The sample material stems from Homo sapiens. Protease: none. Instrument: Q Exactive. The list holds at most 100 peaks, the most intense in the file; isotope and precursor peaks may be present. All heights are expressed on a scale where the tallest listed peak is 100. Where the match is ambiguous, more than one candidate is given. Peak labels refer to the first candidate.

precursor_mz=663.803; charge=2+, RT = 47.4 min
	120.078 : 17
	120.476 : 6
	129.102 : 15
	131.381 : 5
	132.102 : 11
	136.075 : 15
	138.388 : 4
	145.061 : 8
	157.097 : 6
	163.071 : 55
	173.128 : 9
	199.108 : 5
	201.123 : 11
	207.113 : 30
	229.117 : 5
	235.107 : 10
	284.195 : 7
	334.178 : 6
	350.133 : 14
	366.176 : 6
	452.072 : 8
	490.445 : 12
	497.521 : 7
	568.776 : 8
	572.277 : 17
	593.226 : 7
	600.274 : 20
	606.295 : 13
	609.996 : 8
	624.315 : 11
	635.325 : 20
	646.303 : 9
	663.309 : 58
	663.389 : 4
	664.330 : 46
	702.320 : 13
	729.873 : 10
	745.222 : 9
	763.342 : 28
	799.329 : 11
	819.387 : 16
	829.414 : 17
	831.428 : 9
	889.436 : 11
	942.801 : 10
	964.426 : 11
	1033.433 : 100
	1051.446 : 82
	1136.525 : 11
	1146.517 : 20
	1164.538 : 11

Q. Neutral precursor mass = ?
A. 1325.591 Da = 2 × (m/z − 1.00728).

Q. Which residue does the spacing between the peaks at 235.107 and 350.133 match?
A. gap=115.026; residue=aspartate (D); residue mass=115.027

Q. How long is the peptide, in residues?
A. 13 residues long.

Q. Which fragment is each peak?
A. 163.071: y2, 235.107: b2, 350.133: b3, 600.274: b5, 763.342: b6, 964.426: b9, 1051.446: b10, 1164.538: b11, 145.061: y2-H2O, 1033.433: b10-H2O, 1146.517: b11-H2O, 207.113: a2, 173.128: int(SL-CO), 201.123: int(SL), 229.117: int(DI), 366.176: int(DIH), 136.075: immonium Y

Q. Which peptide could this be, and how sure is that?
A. SFDIHYGSGSLSG - 0.99

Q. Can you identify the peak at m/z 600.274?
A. Identity of m/z 600.274: b5 - the first 5 residues (SFDIH), charge 1+.

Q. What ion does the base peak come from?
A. For m/z 1033.433, the assignment is b10-H2O: the first 10 residues (SFDIHYGSGS), charge 1+ after loss of water.